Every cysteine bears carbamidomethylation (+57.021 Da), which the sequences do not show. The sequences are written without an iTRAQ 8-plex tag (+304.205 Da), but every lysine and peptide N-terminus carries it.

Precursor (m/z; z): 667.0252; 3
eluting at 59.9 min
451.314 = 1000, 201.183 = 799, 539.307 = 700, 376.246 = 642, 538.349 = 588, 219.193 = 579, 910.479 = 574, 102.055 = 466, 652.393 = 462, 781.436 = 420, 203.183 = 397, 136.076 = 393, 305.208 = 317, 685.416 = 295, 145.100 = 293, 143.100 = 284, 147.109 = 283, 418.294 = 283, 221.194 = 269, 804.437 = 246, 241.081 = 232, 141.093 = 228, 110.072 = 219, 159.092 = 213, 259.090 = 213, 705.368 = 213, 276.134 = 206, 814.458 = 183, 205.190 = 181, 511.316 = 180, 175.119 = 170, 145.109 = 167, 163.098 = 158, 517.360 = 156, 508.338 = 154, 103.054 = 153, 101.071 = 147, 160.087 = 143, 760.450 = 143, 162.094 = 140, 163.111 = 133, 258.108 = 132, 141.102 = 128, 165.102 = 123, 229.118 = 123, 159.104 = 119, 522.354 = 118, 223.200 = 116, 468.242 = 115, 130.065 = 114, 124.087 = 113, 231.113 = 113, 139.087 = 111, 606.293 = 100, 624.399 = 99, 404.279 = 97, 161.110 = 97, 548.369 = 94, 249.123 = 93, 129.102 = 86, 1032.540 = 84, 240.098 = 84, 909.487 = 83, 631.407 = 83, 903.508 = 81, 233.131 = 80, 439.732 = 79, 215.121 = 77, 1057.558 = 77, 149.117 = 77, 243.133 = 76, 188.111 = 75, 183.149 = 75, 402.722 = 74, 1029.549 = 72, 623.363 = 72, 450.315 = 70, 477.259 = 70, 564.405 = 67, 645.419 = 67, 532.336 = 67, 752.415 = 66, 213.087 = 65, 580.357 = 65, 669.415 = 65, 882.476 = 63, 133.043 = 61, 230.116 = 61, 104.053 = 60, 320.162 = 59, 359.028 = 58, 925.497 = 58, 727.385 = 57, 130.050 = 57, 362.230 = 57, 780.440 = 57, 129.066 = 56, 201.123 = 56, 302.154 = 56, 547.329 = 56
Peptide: AYIQ[Deamidated]EFQEFSK
Reliability: secure
PTMs: deamidation on Q4
Theoretical neutral mass: 1998.0560 Da
Error: -1.1 ppm
Share of listed intensity explained: 37%
Cleavages seen: 10 of 10
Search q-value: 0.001
Precursor neutral mass: 1998.054 Da
Stretches of unproven order: none
Fragment annotation:
451.314 y1
539.307 b2
376.246 b1
538.349 y2
910.479 b5
102.055 immonium E
652.393 b3
781.436 b4
136.076 immonium Y
305.208 cleaved tag
685.416 y3
814.458 y4
511.316 a2
101.071 immonium Q
624.399 a3
1057.558 b6
1029.549 a6
925.497 y5-NH3

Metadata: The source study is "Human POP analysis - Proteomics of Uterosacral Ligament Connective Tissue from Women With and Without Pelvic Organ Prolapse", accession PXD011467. Taxon: Homo sapiens. Conditions of this sample: material: uterosacral ligament connective tissue. The protease here was trypsin. Acquisition instrument: Q Exactive.